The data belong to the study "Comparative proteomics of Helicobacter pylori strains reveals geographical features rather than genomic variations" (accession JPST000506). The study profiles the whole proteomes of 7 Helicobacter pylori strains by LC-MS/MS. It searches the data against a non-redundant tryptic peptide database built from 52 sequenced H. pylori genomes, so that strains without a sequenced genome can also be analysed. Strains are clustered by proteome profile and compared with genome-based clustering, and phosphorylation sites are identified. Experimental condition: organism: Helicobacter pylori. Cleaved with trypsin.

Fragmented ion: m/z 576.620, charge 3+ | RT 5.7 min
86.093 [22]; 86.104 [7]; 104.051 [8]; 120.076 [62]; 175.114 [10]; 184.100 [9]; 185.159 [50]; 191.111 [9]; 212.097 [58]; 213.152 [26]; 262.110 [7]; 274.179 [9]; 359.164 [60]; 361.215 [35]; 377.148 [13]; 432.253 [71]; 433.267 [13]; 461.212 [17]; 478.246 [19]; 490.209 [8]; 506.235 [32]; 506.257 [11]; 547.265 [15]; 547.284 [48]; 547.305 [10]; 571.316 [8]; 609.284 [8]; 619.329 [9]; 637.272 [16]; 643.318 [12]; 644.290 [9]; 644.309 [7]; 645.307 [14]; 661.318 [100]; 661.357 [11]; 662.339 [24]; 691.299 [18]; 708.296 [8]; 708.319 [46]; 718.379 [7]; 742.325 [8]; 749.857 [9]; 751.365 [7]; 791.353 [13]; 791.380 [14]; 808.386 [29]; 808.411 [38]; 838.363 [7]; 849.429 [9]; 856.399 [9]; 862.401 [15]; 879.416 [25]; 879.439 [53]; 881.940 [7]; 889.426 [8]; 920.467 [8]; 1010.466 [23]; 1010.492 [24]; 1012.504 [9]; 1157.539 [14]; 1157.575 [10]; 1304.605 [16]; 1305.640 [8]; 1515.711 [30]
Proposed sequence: LVPNFFMAFNDASVR
Estimated confidence: 99%
PTMs: none
Elemental formula: C80H118N20O21S
Calculated monoisotopic mass: 1726.8501 Da
Matched intensity: 46%
Backbone bonds with an ion: 10 of 14
Observed mass: 1726.838 Da
Residues whose order the peaks leave open: L1-V2, P3-N4, S13-R15
Matched peaks: 361.22 (y3+) | 432.25 (y4+) | 547.28 (y5+) | 661.32 (y6+) | 808.39 (y7+) | 879.44 (y8+) | 1010.47 (y9+) | 1157.54 (y10+) | 1304.61 (y11+) | 1515.71 (y13+) | 571.32 (b5+) | 718.38 (b6+) | 849.43 (b7+) | 920.47 (b8+) | 643.32 (y6-H2O+) | 644.31 (y6-NH3+) | 791.38 (y7-NH3+) | 862.40 (y8-NH3+) | 644.29 (y11-NH3++) | 749.86 (y13-NH3++) | 506.24 (internal PNFF) | 708.32 (internal PNFFMA) | 104.05 (immonium M)